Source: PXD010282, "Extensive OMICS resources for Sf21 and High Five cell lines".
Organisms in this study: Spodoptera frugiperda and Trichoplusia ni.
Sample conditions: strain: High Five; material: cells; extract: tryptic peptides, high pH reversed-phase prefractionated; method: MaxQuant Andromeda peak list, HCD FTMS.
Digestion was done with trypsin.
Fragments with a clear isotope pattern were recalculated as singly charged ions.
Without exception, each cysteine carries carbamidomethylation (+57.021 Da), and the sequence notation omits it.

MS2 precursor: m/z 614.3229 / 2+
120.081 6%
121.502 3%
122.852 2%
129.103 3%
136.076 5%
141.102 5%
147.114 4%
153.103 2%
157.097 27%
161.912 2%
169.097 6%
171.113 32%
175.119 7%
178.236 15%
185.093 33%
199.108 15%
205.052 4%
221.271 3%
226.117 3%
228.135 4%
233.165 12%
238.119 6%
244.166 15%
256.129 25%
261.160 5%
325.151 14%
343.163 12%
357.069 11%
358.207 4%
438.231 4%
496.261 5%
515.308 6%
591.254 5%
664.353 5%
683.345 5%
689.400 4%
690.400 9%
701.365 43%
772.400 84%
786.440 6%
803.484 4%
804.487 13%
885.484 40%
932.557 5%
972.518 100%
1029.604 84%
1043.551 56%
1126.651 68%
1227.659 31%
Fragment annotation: {"136.076": "immonium Y", "141.102": "PA-28 internal", "157.097": "a2", "169.097": "PA internal", "175.119": "y1", "185.093": "b2", "228.135": "a3", "238.119": "b3-18", "256.129": "b3", "325.151": "b4-18", "343.163": "b4", "438.231": "b5-18", "701.365": "y5", "772.400": "y6", "885.484": "y7", "972.518": "y8", "1043.551": "y9"}
Ranked matches: {"SPASLASYLYR": "near certain"}
Modified residues: none | Error: +1.4 ppm | Backbone bonds with an ion: 6 of 10 | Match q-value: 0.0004 | Protein's organism: Trichoplusia ni | Order taken from the database: S1-P2, S7-Y10